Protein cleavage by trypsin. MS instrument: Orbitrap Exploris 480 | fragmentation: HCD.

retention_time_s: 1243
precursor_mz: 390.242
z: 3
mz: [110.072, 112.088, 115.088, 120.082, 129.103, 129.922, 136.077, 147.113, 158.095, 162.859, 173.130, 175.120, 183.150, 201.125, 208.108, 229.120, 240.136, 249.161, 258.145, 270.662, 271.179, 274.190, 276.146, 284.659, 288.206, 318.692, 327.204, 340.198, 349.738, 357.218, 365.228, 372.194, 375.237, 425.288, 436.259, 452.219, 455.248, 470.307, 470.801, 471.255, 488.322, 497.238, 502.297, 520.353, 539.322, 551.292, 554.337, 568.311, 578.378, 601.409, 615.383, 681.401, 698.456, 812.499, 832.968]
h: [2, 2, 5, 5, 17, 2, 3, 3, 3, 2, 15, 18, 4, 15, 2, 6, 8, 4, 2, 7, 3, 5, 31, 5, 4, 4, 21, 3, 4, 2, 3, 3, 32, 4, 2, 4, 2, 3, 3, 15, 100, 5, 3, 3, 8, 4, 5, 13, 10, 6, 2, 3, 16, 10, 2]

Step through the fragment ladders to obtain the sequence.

Taking the precursor at m/z 390.242 with its charge of 3+, we get a neutral mass of 1167.704 Da.

Beginning at water plus a proton (19.018), read the y ions from the C-terminus:
y1 175.120: +156.102 = R
y2 288.206: +113.086 = L/I
y3 375.237: +87.031 = S
y4 488.322: +113.085 = L/I
y5 601.409: +113.087 = L/I
y6 698.456: +97.047 = P
y7 812.499: +114.043 = N
Mass difference, last y ion to MH+: 356.21 = a gap of unknown composition

Series: b; read from: N-terminus; start: a proton (1.007):
b2 229.120: +228.113 = a gap that may be D + L/I, or E + V, or M + P (this step gives no order)
b3 357.218: +128.098 = K
b4 471.255: +114.037 = N
b5 568.311: +97.056 = P
b6 681.401: +113.090 = L/I

What the steps support is <gap 228.113>KNPLLSLR; they leave the rest open. L stands for leucine or isoleucine, which have the same mass.

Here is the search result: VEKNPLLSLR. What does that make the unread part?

228.113 = VE (calculated 228.111)
The peptide's calculated mass is 1167.698 Da.

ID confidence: 99%
Peak labels: imm. R-NH3 at 112.088 | y1-NH3 at 158.095 | y1 at 175.120 | a2 at 201.125 | b2 at 229.120 | internal EK-H2O at 240.136 | internal EK at 258.145 | y2-NH3 at 271.179 | b5-NH3++ at 276.146 | b5++ at 284.659 | y2 at 288.206 | internal KNP at 340.198 | y6++ at 349.738 | b3 at 357.218 | y3 at 375.237 | y4-H2O at 470.307 | y8++ at 470.801 | b4 at 471.255 | y4 at 488.322 | b5-NH3 at 551.292 | b5 at 568.311 | y5 at 601.409 | b6 at 681.401 | y6 at 698.456 | y7 at 812.499